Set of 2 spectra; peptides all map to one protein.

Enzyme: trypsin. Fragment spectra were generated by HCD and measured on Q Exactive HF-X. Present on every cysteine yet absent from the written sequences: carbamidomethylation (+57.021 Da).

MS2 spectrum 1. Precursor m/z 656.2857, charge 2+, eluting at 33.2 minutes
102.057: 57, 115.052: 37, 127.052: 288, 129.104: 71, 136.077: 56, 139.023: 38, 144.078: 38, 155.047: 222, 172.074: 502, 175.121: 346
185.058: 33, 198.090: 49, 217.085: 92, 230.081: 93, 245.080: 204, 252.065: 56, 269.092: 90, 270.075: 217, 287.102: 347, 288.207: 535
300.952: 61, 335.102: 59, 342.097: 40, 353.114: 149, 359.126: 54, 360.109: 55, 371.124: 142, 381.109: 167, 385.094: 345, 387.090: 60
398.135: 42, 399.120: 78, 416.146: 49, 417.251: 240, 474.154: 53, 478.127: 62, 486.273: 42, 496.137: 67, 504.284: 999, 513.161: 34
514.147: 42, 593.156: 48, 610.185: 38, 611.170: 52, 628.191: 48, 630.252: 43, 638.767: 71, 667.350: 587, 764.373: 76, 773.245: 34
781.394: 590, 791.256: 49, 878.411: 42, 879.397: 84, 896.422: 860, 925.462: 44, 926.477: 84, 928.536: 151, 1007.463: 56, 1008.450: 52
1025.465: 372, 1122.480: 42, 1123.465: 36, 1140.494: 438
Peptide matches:
1) GNDEDNYSELR [secure]
Annotation:
102.057: 57 imm E, 115.052: 37 ?, 127.052: 288 ?, 129.104: 71 ?, 136.077: 56 imm Y, 139.023: 38 ?, 144.078: 38 a2, 155.047: 222 b2-17, 172.074: 502 b2, 175.121: 346 y1
185.058: 33 ?, 198.090: 49 ?, 217.085: 92 int(SE), 230.081: 93 int(ND), 245.080: 204 int(DE), 252.065: 56 ?, 269.092: 90 b3-18, 270.075: 217 b3-17, 287.102: 347 b3, 288.207: 535 y2
300.952: 61 ?, 335.102: 59 ?, 342.097: 40 int(DED-18), 353.114: 149 ?, 359.126: 54 int(NDE), 360.109: 55 int(DED), 371.124: 142 ?, 381.109: 167 ?, 385.094: 345 ?, 387.090: 60 ?
398.135: 42 b4-18, 399.120: 78 b4-17, 416.146: 49 b4, 417.251: 240 y3, 474.154: 53 int(NDED), 478.127: 62 ?, 486.273: 42 y4-18, 496.137: 67 ?, 504.284: 999 y4, 513.161: 34 b5-18
514.147: 42 b5-17, 593.156: 48 ?, 610.185: 38 ?, 611.170: 52 ?, 628.191: 48 b6-17, 630.252: 43 ?, 638.767: 71 ?, 667.350: 587 y5, 764.373: 76 y6-17, 773.245: 34 ?
781.394: 590 y6, 791.256: 49 b7-17, 878.411: 42 y7-18, 879.397: 84 y7-17, 896.422: 860 y7, 925.462: 44 ?, 926.477: 84 ?, 928.536: 151 ?, 1007.463: 56 y8-18, 1008.450: 52 ?
1025.465: 372 y8, 1122.480: 42 y9-18, 1123.465: 36 y9-17, 1140.494: 438 y9

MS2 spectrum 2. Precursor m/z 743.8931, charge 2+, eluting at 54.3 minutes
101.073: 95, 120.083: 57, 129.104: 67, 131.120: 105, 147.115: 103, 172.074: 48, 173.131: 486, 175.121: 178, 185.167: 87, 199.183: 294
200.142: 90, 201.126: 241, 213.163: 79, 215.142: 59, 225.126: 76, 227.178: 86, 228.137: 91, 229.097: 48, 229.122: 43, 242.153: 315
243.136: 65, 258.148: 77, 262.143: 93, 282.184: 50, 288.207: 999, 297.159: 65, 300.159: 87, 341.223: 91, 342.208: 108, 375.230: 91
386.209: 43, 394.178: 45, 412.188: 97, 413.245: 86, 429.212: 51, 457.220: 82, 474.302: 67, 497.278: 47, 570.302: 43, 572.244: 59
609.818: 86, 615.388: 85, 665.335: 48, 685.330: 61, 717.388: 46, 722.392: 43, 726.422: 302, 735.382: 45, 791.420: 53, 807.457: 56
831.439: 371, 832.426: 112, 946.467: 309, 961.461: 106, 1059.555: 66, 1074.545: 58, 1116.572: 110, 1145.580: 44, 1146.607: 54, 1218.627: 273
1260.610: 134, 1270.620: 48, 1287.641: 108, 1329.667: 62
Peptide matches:
1) LIDALEDLDDVQK [secure]
Annotation:
101.073: 95 imm Q, 120.083: 57 ?, 129.104: 67 y1-18, 131.120: 105 ?, 147.115: 103 y1, 172.074: 48 ?, 173.131: 486 ?, 175.121: 178 ?, 185.167: 87 ?, 199.183: 294 a2
200.142: 90 ?, 201.126: 241 ?, 213.163: 79 ?, 215.142: 59 ?, 225.126: 76 ?, 227.178: 86 b2, 228.137: 91 ?, 229.097: 48 ?, 229.122: 43 ?, 242.153: 315 ?
243.136: 65 ?, 258.148: 77 y2-17, 262.143: 93 ?, 282.184: 50 ?, 288.207: 999 ?, 297.159: 65 ?, 300.159: 87 ?, 341.223: 91 ?, 342.208: 108 b3, 375.230: 91 ?
386.209: 43 ?, 394.178: 45 ?, 412.188: 97 ?, 413.245: 86 b4, 429.212: 51 ?, 457.220: 82 ?, 474.302: 67 ?, 497.278: 47 ?, 570.302: 43 ?, 572.244: 59 ?
609.818: 86 ?, 615.388: 85 ?, 665.335: 48 ?, 685.330: 61 ?, 717.388: 46 y6, 722.392: 43 ?, 726.422: 302 ?, 735.382: 45 p-17(2+), 791.420: 53 ?, 807.457: 56 ?
831.439: 371 ?, 832.426: 112 ?, 946.467: 309 ?, 961.461: 106 y8, 1059.555: 66 ?, 1074.545: 58 y9, 1116.572: 110 ?, 1145.580: 44 y10, 1146.607: 54 ?, 1218.627: 273 ?
1260.610: 134 y11, 1270.620: 48 ?, 1287.641: 108 ?, 1329.667: 62 ?
Apparently also in the isolation window: SLGNGIDPMEVIDK, charge 2, m/z 744.38; its peaks: 201.126 is b2; 262.143 is y2; 375.230 is y3; 429.212 is b5; 474.302 is y4; 831.439 is y7; 946.467 is y8; 1059.555 is y9; 1116.572 is y10; 1287.641 is y12

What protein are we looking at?
Probable transcriptional regulatory protein RAK27_11645 (RAK27_11645, A0AAW9K3K2, Carnobacterium maltaromaticum).

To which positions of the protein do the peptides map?
GNDEDNYSELR (73-83), LIDALEDLDDVQK (218-230).

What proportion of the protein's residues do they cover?
10%, that is 24 of 239 residues.